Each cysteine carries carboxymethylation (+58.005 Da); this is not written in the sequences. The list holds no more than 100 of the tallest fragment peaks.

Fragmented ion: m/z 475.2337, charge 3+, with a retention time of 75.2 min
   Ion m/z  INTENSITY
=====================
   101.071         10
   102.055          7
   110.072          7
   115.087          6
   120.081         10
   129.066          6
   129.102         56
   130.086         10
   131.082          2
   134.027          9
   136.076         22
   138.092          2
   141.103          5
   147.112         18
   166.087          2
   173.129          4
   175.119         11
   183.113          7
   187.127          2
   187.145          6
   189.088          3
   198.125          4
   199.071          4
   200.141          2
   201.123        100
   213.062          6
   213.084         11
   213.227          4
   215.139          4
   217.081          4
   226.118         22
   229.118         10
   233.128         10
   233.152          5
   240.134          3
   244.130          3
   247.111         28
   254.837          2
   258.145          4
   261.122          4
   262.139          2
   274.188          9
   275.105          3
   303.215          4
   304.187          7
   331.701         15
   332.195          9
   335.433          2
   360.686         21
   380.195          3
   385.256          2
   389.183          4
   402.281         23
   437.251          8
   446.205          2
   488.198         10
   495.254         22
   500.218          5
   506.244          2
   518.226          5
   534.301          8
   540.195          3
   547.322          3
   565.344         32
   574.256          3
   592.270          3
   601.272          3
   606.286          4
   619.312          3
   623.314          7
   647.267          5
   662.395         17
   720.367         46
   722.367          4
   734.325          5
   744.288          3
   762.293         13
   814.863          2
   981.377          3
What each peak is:
y1	147.11
y2	303.22
y3	402.28
y4	565.34
y5	662.40
y5^2+	331.70
b2	275.11
b4	518.23
b5	647.27
b6	762.29
y1-H2O	129.10
y1-NH3	130.09
y3-NH3	385.26
b4-H2O	500.22
b6-H2O	744.29
a1	134.03
a2	247.11
int(KDED)	488.20
immonium E	102.06
immonium Y	136.08
Rank 1: CLKDEDPYVRK (99%)
Monoisotopic mass: 1422.6813 Da
Matched intensity: 38%

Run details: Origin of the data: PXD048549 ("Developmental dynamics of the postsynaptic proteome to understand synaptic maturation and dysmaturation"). Species in the dataset: Callithrix jacchus and Mus musculus. Conditions of this sample: health: normal; time: adult; extract: postsynaptic density fraction. The protein sample was treated with trypsin for digestion. The instrument in this experiment was Q Exactive HF-X; ions were fragmented by HCD.